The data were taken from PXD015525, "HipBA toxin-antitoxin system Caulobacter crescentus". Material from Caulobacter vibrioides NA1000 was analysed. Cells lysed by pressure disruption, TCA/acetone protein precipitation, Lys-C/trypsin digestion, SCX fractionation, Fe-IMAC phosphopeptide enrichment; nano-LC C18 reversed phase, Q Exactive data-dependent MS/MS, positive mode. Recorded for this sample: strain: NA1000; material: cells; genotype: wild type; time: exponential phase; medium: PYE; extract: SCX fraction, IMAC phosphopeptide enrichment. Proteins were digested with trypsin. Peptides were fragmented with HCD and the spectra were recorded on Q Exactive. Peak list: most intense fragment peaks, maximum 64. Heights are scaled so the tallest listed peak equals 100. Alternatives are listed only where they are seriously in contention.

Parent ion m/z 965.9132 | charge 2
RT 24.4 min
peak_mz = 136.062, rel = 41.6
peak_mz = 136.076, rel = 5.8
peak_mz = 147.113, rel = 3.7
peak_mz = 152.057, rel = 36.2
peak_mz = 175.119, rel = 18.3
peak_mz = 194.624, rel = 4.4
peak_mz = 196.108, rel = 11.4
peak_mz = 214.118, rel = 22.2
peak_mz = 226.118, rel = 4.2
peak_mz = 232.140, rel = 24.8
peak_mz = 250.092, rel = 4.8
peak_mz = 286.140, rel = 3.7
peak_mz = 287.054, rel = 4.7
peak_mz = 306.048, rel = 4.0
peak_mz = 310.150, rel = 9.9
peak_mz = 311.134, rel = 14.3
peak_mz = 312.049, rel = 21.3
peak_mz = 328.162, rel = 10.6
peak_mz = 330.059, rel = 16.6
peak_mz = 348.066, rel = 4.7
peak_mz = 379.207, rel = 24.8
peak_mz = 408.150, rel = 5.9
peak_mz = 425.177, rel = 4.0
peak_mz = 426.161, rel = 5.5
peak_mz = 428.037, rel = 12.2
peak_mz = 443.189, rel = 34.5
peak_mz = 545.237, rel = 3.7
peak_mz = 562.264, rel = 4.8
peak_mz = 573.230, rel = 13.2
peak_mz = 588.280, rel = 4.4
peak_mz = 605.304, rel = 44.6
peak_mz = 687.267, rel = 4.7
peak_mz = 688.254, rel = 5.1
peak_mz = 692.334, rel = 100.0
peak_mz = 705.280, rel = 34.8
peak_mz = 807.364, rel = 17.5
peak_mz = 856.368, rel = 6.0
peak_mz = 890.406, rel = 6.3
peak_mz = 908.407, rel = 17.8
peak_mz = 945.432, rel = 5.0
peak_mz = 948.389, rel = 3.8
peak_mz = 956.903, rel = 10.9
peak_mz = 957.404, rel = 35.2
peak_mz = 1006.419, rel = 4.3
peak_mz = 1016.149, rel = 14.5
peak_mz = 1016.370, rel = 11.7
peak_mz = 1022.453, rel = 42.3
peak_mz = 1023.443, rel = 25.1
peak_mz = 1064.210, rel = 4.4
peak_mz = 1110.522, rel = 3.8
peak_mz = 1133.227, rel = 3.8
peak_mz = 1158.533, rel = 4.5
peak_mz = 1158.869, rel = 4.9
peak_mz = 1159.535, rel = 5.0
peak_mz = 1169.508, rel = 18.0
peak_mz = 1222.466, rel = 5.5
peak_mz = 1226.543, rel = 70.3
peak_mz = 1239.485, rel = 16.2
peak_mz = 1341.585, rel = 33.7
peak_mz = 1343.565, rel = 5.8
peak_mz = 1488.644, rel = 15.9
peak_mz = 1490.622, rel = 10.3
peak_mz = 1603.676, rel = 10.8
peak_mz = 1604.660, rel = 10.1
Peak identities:
175.119 → y1
232.140 → y2
379.207 → y3
605.304 → y5
692.334 → y6
807.364 → y7
908.407 → y8
1022.453 → y9
1169.508 → y10
1226.543 → y11
1341.585 → y12
1488.644 → y13
1603.676 → y14
214.118 → b2
328.162 → b3
443.189 → b4
705.280 → b6
1239.485 → b11
588.280 → y5-NH3
890.406 → y8-H2O
196.108 → b2-H2O
310.150 → b3-H2O
311.134 → b3-NH3
425.177 → b4-H2O
426.161 → b4-NH3
573.230 → b5-NH3
687.267 → b6-H2O
688.254 → b6-NH3
1222.466 → b11-NH3
956.903 → precursor-H2O^2
957.404 → precursor-NH3^2
Candidate peptides:
1) (fo)-GKNDFDGFNTDSPEFGR: 90%
Molecular formula: C83H115N23O31; Share of listed intensity explained: 69%; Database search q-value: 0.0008; From protein: Vitamin B12 receptor (CCNA_01826, A0A0H3C7I0); Organism: Caulobacter vibrioides; Precursor neutral mass: 1929.812 Da; Residues whose order the peaks leave open: G1-K2, P13-E14